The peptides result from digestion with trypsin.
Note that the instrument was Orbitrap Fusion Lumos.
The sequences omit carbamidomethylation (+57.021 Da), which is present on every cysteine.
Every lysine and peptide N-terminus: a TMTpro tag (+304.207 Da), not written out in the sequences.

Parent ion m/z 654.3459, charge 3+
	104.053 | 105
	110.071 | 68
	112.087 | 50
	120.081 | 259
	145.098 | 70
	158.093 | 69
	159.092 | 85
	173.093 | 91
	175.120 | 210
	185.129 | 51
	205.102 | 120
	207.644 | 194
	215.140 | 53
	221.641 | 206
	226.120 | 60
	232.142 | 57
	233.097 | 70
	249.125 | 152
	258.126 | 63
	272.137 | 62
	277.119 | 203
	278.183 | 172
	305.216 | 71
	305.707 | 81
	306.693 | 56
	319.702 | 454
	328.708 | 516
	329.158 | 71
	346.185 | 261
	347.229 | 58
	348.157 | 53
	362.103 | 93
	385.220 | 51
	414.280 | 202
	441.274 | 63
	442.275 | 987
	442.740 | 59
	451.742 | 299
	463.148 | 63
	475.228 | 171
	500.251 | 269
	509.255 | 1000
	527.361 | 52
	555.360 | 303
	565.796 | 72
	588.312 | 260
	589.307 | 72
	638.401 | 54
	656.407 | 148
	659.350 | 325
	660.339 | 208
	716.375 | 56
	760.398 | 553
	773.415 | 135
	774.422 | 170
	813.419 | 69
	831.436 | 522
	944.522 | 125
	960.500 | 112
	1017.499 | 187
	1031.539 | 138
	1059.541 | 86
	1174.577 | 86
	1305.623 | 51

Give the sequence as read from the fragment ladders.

The precursor ion (m/z 654.3459, charge 3+) has a neutral mass of 1960.016 Da.

Reading from the C-terminal end, the y series starts at water plus a proton (19.018):
y1 175.120: +156.102 = R
y3 346.185: +171.065 = a gap consistent with G + N
y4 475.228: +129.043 = E
y5 588.312: +113.084 = L/I
y6 659.350: +71.038 = A
y7 760.398: +101.048 = T
y8 831.436: +71.038 = A
y9 944.522: +113.086 = L/I
y10 1059.541: +115.019 = D
y11 1174.577: +115.036 = D
y12 1305.623: +131.046 = M
Going from the last y ion to the whole peptide (MH+): 655.40 = an unassigned stretch

b series, N-terminal residue first, counted from a proton (1.007):
b1 442.275: +441.268 = H with the terminal +304.21
b2 555.360: +113.085 = L/I
b3 656.407: +101.047 = T
b 1017.499: +361.092 = an unassigned stretch

Combined: HLTMDDLATALE{171.065}R. These steps give only the mass of each gap. L = Leu or Ile.

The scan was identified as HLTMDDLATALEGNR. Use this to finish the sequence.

GN accounts for the 171.065 gap (calc. 171.064).
Its calculated mass is 1960.001 Da, and the precursor gives 1960.016.

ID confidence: 0.99
Peak annotations: {"y1": 175.120, "y3": 346.185, "y4": 475.228, "y5": 588.312, "y6": 659.350, "y7": 760.398, "y8": 831.436, "y9": 944.522, "y10": 1059.541, "y11": 1174.577, "y12": 1305.623, "b1": 442.275, "b1++": 221.641, "b2": 555.360, "b2++": 278.183, "b3": 656.407, "b3++": 328.708, "b5++": 451.742, "b6": 1017.499, "b6++": 509.255, "b7++": 565.796, "y1-NH3": 158.093, "y2-NH3": 272.137, "y3-NH3": 329.158, "y8-H2O": 813.419, "b3-H2O": 638.401, "b3-H2O++": 319.702, "b4-H2O++": 385.220, "b5-H2O++": 442.740, "b6-H2O++": 500.251, "a1": 414.280, "a2": 527.361, "internal AT-CO": 145.098, "internal AT": 173.093, "internal LA": 185.129, "internal TM-CO": 205.102, "internal LT": 215.140, "internal TM": 233.097, "internal MDD": 362.103, "internal TMDD": 463.148, "imm M": 104.053, "imm H": 110.071, "imm R-NH3": 112.087, "whole tag": 305.216}